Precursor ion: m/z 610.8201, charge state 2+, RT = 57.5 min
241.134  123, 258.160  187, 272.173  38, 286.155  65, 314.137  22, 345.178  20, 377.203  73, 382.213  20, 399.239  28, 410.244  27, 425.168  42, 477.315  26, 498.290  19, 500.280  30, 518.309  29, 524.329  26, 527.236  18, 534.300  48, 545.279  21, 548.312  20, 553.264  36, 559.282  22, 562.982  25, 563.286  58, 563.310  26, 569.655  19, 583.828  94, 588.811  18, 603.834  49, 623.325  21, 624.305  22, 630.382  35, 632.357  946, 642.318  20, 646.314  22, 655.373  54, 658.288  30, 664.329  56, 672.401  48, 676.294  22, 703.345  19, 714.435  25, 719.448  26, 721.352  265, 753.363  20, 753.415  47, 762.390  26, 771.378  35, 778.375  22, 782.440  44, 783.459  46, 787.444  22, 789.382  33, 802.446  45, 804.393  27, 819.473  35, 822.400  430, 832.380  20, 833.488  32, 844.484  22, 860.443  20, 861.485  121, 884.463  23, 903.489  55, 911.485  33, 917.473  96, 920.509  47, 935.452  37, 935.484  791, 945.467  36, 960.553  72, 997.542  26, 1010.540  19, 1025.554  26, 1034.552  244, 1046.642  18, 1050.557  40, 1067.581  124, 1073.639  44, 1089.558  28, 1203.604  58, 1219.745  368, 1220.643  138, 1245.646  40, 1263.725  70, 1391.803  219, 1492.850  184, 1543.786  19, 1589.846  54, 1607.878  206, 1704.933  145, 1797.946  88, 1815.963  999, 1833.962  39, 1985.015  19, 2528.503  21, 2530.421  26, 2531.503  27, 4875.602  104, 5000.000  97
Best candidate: WVLTGTWTEK (prob. 0.99)
Modifications: none; Monoisotopic mass: 1219.6237 Da; Bonds covered: 7 of 9; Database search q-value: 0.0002; Measured neutral mass: 1219.626 Da; Order not shown by the fragments: T8-K10
Interpreted peaks:
- 377.203: y3
- 563.286: y4
- 664.329: y5
- 721.352: y6
- 822.400: y7
- 935.484: y8
- 1034.552: y9
- 286.155: b2
- 399.239: b3
- 646.314: y5-H2O
- 703.345: y6-H2O
- 804.393: y7-H2O
- 917.473: y8-H2O
- 258.160: a2
Probable second peptide in the scan: RLFTLTEVLK [z=2] - b4 518.309, b7 861.485, b8 960.553, b9 1073.639

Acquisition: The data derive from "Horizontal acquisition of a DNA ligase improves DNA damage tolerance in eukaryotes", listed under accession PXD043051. The sample originates from Adineta vaga. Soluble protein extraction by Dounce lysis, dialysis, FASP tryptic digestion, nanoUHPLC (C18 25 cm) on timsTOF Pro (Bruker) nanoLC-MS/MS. Sample conditions: material: whole animal soluble protein extract. Digestion: trypsin. Tandem mass spectra were obtained on timsTOF Pro.